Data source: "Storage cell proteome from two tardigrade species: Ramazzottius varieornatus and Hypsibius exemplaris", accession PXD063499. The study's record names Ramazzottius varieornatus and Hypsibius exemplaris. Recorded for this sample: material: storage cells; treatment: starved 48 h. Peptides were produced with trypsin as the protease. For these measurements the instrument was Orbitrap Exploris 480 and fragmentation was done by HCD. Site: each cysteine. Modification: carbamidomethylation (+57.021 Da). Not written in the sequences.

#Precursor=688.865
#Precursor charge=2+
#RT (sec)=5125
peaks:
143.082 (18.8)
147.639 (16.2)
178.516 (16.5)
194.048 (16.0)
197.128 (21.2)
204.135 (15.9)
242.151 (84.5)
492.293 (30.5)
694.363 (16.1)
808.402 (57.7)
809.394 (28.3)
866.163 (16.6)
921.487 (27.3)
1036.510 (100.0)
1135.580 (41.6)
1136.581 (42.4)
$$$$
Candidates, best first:
1) AAVVDLNSDVFAR, probability 0.99
Modifications: none
Intensity explained: 76%
Bond coverage: 7 of 12
From protein: DNA damage-binding protein 1 (BV898_19171, A0A9X6NIJ7)
Labelled peaks: {"b2": 143.082, "b3": 242.151, "y4": 492.293, "y6": 694.363, "y7": 808.402, "y8": 921.487, "y9": 1036.510, "y10": 1135.580, "y10 M+1": 1136.581}